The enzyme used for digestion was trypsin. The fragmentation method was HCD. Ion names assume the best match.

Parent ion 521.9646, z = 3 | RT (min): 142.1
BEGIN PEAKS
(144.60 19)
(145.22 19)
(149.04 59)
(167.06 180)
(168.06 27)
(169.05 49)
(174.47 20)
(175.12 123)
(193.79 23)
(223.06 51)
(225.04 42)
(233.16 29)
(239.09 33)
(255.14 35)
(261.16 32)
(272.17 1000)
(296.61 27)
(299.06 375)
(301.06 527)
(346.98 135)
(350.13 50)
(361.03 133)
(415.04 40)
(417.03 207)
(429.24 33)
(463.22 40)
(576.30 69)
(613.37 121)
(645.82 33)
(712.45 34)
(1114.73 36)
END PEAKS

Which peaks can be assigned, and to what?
{"175.12": "y1+ +R", "272.17": "y2+ +P", "613.37": "y5+ +LID", "261.16": "b2+ +IF", "463.22": "b4+ +SD", "576.30": "b5+ +I", "255.14": "y2-NH3+", "233.16": "a2+", "350.13": "internal-FSD", "429.24": "internal-SDII"}

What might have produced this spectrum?
IFSDIIYVLIDPR 0.99

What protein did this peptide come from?
Peptide ABC transporter permease (B9G79_16560, A0A1Z3NCB0, Bdellovibrio bacteriovorus), residues 316 to 328.

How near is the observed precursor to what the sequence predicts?
With a calculated m/z of 521.9642, the error comes to +0.7 ppm.